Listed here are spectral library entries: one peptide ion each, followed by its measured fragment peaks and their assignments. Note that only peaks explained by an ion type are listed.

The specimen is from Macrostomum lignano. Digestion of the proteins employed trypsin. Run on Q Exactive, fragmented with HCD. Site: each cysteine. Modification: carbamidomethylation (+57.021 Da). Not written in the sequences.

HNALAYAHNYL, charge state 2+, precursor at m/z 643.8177
110.072 / 100 H immonium
136.076 / 8 Y immonium
181.109 / 2 AH-CO internal
209.103 / 3 AH internal
224.114 / 2 a2
235.083 / 6 b2-NH3
250.118 / 6 NY-CO internal
252.109 / 22 b2
278.112 / 2 NY internal
305.135 / 6 b3-H2O
323.147 / 8 b3
372.166 / 2 YAH internal
436.230 / 3 b4
439.717 / 9 b8^2
496.739 / 9 b9^2
507.266 / 3 b5
529.240 / 2 y4-NH3
546.266 / 3 y4
670.329 / 3 b6
713.371 / 2 a7
724.341 / 2 b7-NH3
741.368 / 10 b7
Conf.: 99%

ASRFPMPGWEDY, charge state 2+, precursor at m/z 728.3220
102.055 / 8 E immonium
120.081 / 47 F immonium
136.076 / 57 Y immonium
155.082 / 16 PG internal
159.092 / 97 W immonium
182.081 / 59 y1
244.108 / 17 GW internal
245.077 / 9 ED internal
288.135 / 23 WE-CO internal
297.108 / 30 y2
315.179 / 30 b3
316.130 / 10 WE internal
341.161 / 25 PGW internal
434.253 / 9 a4
462.246 / 16 b4
470.203 / 23 PGWE internal
585.230 / 29 PGWED internal
662.345 / 81 a6
690.340 / 100 b6
766.306 / 22 y6
844.415 / 35 b8
1002.498 / 29 a9
1030.491 / 17 b9
1131.546 / 13 a10
1159.544 / 8 b10
1274.560 / 11 b11
Conf.: 99%

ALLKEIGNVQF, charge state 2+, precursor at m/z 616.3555
101.072 / 46 Q immonium
102.055 / 11 E immonium
120.081 / 100 F immonium
157.134 / 84 a2
166.087 / 52 y1
172.072 / 16 GN internal
185.129 / 38 b2
215.139 / 14 EI-CO internal
228.134 / 25 VQ internal
242.187 / 18 LK internal
243.135 / 19 EI internal
271.140 / 11 GNV internal
276.135 / 85 y2-H2O
277.119 / 74 y2-NH3
294.145 / 21 y2
298.213 / 12 b3
371.230 / 11 LKE internal
537.341 / 13 b5-H2O
555.350 / 12 b5
668.434 / 10 b6
725.457 / 10 b7
822.474 / 16 b8-NH3
839.501 / 30 b8
938.565 / 10 b9
Conf.: 99%